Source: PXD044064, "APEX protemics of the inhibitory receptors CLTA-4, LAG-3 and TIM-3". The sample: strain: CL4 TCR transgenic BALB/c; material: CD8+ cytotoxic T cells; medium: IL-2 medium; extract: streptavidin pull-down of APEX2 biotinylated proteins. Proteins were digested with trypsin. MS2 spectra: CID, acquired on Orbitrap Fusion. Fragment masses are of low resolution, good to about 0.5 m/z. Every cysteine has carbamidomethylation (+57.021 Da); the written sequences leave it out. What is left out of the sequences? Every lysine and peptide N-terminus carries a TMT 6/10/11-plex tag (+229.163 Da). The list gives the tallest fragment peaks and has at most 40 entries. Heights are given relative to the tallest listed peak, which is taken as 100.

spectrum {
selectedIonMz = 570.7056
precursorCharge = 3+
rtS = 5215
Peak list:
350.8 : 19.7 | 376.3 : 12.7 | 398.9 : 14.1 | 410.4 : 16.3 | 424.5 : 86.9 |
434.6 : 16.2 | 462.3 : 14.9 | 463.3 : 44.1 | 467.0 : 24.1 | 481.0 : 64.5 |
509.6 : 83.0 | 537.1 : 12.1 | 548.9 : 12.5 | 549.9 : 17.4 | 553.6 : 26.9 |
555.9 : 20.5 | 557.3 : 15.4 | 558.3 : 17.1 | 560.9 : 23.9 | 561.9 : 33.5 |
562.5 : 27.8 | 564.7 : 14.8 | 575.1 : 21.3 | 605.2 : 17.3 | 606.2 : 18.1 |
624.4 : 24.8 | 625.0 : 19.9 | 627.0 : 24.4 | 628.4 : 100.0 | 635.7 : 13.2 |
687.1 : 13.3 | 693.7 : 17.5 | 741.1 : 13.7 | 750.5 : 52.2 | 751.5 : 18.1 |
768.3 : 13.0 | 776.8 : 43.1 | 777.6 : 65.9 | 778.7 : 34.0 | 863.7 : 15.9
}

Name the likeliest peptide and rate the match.
KLFIGMVSK
Estimated confidence: 99%

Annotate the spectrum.
376.3  y1
463.3  y2
750.5  y5
863.7  y6
424.5  b3++
481.0  b4++
509.6  b5++
575.1  b6++
624.4  b7++
562.5  y3 or y8++
751.5  y5 isotope

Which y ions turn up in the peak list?
y1, y2, y5 and y6.

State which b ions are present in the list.
b3, b4, b5, b6 and b7.

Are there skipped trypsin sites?
Missed cleavage count: 1; located after K1.

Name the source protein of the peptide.
CUGBP Elav-like family member 2 (Celf2, Q9Z0H4), residues 133 to 141.